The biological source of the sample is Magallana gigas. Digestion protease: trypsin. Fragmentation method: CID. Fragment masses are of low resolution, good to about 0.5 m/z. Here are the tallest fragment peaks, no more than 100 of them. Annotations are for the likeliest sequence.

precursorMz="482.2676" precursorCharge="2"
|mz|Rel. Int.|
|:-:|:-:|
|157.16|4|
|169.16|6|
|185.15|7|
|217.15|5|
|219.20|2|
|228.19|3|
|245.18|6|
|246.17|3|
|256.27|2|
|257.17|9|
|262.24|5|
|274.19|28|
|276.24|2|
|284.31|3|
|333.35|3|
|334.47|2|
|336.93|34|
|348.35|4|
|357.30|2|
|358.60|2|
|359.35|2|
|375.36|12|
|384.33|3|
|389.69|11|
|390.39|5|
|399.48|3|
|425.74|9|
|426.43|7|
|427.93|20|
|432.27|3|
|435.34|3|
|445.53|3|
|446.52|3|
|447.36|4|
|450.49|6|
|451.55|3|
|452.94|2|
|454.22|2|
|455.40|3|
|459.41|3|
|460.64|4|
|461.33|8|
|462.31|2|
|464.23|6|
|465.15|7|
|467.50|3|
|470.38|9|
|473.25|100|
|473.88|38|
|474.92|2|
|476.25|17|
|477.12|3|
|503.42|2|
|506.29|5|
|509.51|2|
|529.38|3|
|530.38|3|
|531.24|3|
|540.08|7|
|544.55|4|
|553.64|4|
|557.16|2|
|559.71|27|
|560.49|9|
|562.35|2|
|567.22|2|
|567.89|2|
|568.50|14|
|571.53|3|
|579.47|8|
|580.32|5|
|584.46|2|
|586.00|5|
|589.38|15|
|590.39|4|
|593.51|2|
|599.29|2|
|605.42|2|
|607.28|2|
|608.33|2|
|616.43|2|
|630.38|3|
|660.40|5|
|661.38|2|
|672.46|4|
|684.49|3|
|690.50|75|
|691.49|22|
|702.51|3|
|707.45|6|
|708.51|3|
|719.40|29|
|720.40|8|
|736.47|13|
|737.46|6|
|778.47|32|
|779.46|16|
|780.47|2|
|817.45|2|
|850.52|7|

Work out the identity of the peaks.
157.16 -> y1-H2O | 245.18 -> y2-NH3 | 256.27 -> b2-H2O | 257.17 -> b2-NH3 | 262.24 -> y2 | 274.19 -> b2 | 336.93 -> y6-H2O++ | 375.36 -> y3 or b3 | 425.74 -> y7++ | 470.38 -> b4-H2O | 473.25 -> prec-H2O++ | 476.25 -> y4 | 477.12 -> y4 13C | 589.38 -> b5 or y5 | 672.46 -> y6-H2O | 684.49 -> b6-H2O | 690.50 -> y6 | 691.49 -> y6 13C | 702.51 -> b6 | 850.52 -> y7

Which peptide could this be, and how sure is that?
  LC(+57.02)TLTLSR [very high, 99%]

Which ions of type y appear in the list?
y2, y4, y6 and y7.

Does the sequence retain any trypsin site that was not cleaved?
No, none.